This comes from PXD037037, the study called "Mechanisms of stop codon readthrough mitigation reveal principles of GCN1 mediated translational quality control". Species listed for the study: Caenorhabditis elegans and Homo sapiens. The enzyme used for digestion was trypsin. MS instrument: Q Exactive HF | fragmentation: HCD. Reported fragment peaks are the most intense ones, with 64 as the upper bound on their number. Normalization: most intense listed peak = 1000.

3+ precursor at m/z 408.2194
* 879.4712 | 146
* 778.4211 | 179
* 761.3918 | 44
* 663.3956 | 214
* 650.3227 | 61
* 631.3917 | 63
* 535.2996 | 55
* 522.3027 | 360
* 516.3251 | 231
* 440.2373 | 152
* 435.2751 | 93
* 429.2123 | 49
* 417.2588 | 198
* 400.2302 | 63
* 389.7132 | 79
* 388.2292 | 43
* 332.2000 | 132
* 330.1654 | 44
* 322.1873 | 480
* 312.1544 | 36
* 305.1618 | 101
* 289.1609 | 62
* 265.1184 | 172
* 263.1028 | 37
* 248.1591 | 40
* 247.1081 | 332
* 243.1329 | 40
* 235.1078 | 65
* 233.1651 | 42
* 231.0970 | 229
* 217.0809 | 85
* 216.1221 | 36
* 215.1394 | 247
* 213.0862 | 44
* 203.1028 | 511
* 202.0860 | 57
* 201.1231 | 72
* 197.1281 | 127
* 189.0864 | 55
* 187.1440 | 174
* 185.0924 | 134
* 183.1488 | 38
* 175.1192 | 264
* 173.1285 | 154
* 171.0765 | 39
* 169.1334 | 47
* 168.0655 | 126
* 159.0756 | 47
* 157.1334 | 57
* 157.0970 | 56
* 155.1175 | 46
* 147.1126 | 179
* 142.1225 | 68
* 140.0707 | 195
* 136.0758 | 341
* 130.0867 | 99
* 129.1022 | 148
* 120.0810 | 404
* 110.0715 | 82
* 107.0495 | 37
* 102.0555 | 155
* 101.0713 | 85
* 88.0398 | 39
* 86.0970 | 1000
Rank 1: TELTDFVNRK, probability 99%
Modified residues: none | Bond coverage: 7 of 9 | Source protein: Saposin B-type domain-containing protein (spp-27, A0A2C9C3X7) | Location: 54-63 | Measured neutral mass: 1221.636 Da | Order taken from the database: T1-E2, N8-R9
Labelled peaks: Imm-L/I 86.0970, Imm-D 88.0398, Imm-E 102.0555, Imm-F 120.0810, y1-H2O 129.1022, y1-NH3 130.0867, y1 147.1126, internal-LT-CO 187.1440, internal-TD-CO 189.0864, internal-LT-H2O 197.1281, a2 203.1028, b2-H2O 213.0862, internal-LT 215.1394, internal-TD 217.0809, b2 231.0970, internal-DF-CO 235.1078, internal-EL 243.1329, internal-DF 263.1028, internal-LTD-H2O 312.1544, internal-LTD 330.1654, y5^2 332.2000, y6^2 389.7132, y3-NH3 400.2302, y3 417.2588, y7^2 440.2373, y4 516.3251, y5 663.3956, y6-NH3 761.3918, y6 778.4211, y7 879.4712